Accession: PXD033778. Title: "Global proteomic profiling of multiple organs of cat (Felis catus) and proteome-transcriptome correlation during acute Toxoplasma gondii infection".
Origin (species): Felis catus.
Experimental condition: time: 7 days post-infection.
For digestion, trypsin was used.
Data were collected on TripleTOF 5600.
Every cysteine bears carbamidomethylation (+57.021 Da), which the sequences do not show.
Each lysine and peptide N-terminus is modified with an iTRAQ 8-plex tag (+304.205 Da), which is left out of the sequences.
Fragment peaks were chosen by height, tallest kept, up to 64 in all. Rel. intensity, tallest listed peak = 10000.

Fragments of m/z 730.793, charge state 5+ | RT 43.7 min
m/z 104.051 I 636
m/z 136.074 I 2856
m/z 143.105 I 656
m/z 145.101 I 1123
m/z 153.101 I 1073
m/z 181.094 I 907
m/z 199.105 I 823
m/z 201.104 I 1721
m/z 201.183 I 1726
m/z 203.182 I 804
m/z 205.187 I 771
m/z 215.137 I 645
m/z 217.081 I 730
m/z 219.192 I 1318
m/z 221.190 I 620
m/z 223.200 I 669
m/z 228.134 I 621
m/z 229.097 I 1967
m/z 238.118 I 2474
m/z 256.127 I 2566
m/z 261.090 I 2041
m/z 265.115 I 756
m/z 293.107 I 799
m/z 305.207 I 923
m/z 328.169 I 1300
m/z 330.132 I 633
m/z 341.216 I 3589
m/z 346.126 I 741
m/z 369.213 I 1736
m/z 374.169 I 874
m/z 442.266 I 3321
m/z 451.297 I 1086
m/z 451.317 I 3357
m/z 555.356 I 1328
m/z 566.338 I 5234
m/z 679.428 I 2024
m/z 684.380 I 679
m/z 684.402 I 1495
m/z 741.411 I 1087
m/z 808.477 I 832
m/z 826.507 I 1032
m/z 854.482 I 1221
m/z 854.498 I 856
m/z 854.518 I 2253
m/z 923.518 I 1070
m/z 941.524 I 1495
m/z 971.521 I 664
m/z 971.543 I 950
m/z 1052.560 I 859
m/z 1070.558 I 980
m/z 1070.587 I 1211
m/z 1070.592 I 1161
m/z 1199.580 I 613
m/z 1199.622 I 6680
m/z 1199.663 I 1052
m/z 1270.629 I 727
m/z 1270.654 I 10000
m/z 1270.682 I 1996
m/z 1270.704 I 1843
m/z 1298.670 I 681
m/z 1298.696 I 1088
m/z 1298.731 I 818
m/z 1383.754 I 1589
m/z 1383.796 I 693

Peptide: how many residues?
27 residues.

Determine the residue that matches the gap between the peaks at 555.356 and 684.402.
Here the gap is 129.046, a match for glutamate (E) with its residue mass of 129.043.

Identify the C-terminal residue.
Lysine, i.e. K.

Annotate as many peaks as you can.
451.317 -> y1 +K, 566.338 -> y2 +D, 679.428 -> y3 +L, 808.477 -> y4 +E, 971.543 -> y5 +Y, 1070.592 -> y6 +V, 1298.696 -> y8 +PM, 442.266 -> b1 +H, 555.356 -> b2 +L, 684.402 -> b3 +E, 741.411 -> b4 +G, 854.498 -> b5 +L, 941.524 -> b6 +S, 1070.587 -> b7 +E, 1199.622 -> b8 +E, 1270.654 -> b9 +A, 1383.754 -> b10 +I, 923.518 -> b6-18, 1052.560 -> b7-18, 826.507 -> a5, 199.105 -> internal PT, 217.081 -> internal SE, 228.134 -> internal LN, 238.118 -> internal PTG-18, 256.127 -> internal PTG, 261.090 -> internal ME, 328.169 -> internal PMV, 330.132 -> internal EEA, 341.216 -> internal LNL, 346.126 -> internal SEE, 369.213 -> internal LPTG, 104.051 -> imm M, 136.074 -> imm Y

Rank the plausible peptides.
1) HLEGLSEEAIMELNLPTGIPMVYELDK (very high)

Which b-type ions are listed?
b1, b2, b3, b4, b5, b6, b7, b8, b9 and b10.

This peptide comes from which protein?
Phosphoglycerate mutase (PGAM1, A0ABI7Y6N8), residues 274 to 300.

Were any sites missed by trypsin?
None were missed.

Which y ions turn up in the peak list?
y1, y2, y3, y4, y5, y6 and y8.